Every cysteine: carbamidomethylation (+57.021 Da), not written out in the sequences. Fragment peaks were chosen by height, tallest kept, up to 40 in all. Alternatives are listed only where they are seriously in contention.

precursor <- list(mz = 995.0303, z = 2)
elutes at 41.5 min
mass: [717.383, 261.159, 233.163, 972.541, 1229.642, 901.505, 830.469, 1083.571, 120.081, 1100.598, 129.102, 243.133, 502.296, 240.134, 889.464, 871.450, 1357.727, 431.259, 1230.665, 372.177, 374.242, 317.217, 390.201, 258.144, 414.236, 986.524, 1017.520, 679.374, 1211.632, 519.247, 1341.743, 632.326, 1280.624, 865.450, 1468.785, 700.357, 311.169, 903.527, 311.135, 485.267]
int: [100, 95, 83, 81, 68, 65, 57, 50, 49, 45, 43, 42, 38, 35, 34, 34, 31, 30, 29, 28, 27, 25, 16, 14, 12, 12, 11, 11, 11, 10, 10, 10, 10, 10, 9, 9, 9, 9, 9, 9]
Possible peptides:
* LFLEEKEQAALSQANGIK | 99%
PTMs: none
Chemical formula: C88H145N23O29
Matched intensity: 92%
Backbone bonds with an ion: 12 of 17
Peak labels: 317.217 is y3 | 431.259 is y4 | 502.296 is y5 | 717.383 is y7 | 830.469 is y8 | 901.505 is y9 | 972.541 is y10 | 1100.598 is y11 | 1229.642 is y12 | 1357.727 is y13 | 679.374 is y13(2+) | 261.159 is b2 | 374.242 is b3 | 632.326 is b5 | 889.464 is b7 | 1017.520 is b8 | 129.102 is y1-H2O | 414.236 is y4-NH3 | 700.357 is y7-NH3 | 1083.571 is y11-NH3 | 1211.632 is y12-H2O | 871.450 is b7-H2O | 233.163 is a2 | 986.524 is precursor-NH3(2+) | 240.134 is internal EK-H2O | 243.133 is internal LE | 258.144 is internal EK | 372.177 is internal LEE | 390.201 is internal FLE | 519.247 is internal FLEE | 120.081 is immonium F

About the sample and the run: Sample: Homo sapiens. The peptide ions were fragmented by HCD.